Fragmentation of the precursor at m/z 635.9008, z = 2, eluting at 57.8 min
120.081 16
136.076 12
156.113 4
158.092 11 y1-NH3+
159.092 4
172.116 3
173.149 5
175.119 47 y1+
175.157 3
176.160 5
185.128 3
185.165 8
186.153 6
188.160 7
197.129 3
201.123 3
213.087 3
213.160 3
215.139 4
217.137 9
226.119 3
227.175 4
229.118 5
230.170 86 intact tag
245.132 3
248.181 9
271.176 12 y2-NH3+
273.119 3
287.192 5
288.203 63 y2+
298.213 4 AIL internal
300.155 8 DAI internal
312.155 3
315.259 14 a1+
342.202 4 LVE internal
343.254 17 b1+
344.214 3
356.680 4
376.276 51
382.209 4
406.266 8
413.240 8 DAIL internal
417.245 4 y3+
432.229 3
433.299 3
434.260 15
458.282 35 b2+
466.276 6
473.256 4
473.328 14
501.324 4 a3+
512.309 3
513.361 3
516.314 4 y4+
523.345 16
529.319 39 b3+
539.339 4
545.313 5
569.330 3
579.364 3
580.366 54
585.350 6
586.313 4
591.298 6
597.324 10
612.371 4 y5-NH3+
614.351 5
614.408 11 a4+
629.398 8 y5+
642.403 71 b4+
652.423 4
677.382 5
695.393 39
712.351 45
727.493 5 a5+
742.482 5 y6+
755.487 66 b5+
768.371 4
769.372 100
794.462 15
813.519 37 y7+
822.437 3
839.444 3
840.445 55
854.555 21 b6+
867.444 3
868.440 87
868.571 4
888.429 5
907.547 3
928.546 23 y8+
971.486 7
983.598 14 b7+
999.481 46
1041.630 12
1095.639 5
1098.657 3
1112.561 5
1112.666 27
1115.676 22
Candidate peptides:
1) (+229.16)-LDAILVELR, probability 99%
Molecular formula: C55[13C]4H104N13[15N]O16 | Calculated mass: 1269.7859 Da | Error: +0.9 ppm | Share of listed intensity explained: 42% | Cleavages seen: 8 of 8 | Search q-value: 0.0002 | Source protein: Hexosyltransferase (B3galt6, D3ZQC1) | Measured neutral mass: 1269.787 Da

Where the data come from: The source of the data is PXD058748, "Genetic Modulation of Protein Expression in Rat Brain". Species: Rattus norvegicus. Sample details: material: whole brain. Digest: trypsin. Acquisition details: instrument Orbitrap Fusion, fragmentation HCD.